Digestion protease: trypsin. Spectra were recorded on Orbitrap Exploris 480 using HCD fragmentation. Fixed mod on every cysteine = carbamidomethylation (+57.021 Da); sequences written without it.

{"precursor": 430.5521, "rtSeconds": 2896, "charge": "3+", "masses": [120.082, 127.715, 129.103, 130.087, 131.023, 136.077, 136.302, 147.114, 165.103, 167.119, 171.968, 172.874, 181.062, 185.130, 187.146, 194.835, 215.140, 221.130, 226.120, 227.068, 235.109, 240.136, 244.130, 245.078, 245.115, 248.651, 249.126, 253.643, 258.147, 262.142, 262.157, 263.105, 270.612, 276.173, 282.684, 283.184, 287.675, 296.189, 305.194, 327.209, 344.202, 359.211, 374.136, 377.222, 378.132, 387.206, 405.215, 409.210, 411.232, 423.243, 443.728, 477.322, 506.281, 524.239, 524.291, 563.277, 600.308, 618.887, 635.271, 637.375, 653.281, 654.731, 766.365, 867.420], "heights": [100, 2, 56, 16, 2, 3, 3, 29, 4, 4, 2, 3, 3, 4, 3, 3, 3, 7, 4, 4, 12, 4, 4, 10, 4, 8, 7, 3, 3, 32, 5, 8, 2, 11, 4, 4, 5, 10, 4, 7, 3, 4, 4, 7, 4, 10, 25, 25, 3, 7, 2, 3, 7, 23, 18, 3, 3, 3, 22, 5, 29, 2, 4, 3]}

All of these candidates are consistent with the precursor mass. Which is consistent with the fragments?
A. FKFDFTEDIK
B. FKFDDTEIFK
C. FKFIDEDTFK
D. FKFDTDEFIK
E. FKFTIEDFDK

It's E: FKFTIEDFDK. Per candidate, the matched b and y ions number 4 for A, 5 for B, 4 for C, 4 for D and 11 for E.

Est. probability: 0.99
Annotated peaks:
120.082,imm. F
129.103,y1-H2O
130.087,y1-NH3
147.114,y1
187.146,int TI-CO
215.140,int TI
221.130,int FT-CO
227.068,int ED-H2O
235.109,int DF-CO
244.130,y2-H2O
245.078,int ED
245.115,y2-NH3
249.126,int FT
253.643,b4-H2O^2
262.142,y2
263.105,int DF
276.173,b2
359.211,int KFT-H2O
377.222,int KFT
378.132,int DFD
409.210,y3
423.243,b3
506.281,b4-H2O
524.239,y4
524.291,b4
635.271,y5-H2O
637.375,b5
653.281,y5
766.365,y6
867.420,y7